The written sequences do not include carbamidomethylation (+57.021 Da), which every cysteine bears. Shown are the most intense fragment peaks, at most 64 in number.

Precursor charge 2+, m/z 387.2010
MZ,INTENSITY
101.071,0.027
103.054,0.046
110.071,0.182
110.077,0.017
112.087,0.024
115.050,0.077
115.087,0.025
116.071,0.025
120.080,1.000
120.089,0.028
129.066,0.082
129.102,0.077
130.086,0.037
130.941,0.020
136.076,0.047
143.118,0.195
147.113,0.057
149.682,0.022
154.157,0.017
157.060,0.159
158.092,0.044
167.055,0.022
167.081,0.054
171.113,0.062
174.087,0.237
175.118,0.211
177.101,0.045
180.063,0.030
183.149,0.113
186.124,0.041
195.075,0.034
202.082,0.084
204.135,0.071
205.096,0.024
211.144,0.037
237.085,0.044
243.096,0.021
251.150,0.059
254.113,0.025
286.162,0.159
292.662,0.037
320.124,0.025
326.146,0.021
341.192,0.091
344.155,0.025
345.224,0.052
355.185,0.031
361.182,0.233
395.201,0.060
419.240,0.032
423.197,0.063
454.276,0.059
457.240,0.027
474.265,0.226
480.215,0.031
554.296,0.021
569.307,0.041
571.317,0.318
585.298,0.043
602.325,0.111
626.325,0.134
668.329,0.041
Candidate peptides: {"FGDLHGK": "confident"}
Modified residues: none | Monoisotopic mass: 772.3868 Da | Share of listed intensity explained: 37% | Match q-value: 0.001 | Order taken from the database: none
Annotated peaks: 120.080 (imm(F)), 110.071 (imm(H)), 626.325 (y_6+), 341.192 (y_3+), 129.102 (y_1-H2O+), 204.135 (y_2+), 423.197 (GDLH internal), 454.276 (y_4+), 147.113 (y_1+), 177.101 (a_2+), 186.124 (y_2-H2O+), 569.307 (y_5+), 130.086 (y_1-NH3+), 320.124 (b_3+), 205.096 (b_2+)

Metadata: The proteins had been digested by trypsin. Fragmentation: HCD; instrument: Q Exactive.